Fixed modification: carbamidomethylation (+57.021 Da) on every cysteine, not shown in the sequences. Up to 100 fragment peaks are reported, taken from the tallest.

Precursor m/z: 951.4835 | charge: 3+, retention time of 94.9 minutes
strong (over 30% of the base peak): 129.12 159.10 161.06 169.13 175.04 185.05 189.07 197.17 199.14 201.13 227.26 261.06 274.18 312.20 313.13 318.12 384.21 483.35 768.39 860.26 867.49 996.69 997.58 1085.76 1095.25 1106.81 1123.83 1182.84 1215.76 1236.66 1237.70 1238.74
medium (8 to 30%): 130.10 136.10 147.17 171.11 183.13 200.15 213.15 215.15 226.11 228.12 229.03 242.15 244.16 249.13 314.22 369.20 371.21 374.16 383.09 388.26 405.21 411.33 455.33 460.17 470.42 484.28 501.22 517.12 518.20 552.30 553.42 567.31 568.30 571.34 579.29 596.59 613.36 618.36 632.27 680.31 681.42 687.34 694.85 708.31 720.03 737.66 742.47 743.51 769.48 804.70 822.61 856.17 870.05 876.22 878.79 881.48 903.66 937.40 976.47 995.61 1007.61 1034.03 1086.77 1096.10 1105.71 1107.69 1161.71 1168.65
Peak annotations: y1 (175.04), y2 (274.18), y3 (411.33), y5 (567.31), y6 (681.42), y7 (768.39), y8 (867.49), y9 (995.61), y11 (1236.66), y16++ (860.26), y17++ (903.66), y19++ (996.69), b2 (189.07), b3 (318.12), b5 (518.20), b13++ (680.31), b2-H2O (171.11), b20-H2O++ (1034.03), a2 (161.06)
Top hit: GMEISFPVADSPQSAVLQQVSNGVHVR (prob. 0.99)
Elemental formula: C123H198N36O40S; Error: -0.0 ppm; Matched intensity: 23%; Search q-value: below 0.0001; Observed mass: 2851.429 Da; Stretches of unproven order: G1-M2, I4-S5, F6-V8, A9-D10, P12-Q13, S14-V16, L17-Q18, G23-V24

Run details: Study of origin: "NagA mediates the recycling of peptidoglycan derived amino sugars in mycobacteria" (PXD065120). Source organism: Mycolicibacterium smegmatis. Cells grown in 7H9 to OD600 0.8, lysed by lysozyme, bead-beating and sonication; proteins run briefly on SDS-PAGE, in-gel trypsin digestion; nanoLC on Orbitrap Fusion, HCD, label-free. Conditions of this sample: material: whole cells; medium: Middlebrook 7H9; time: mid-exponential phase (OD600 0.8); genotype: wild type. Proteolytic enzyme: trypsin. Spectrometer: Orbitrap Fusion. The fragment scans are low resolution (about ±0.5 m/z).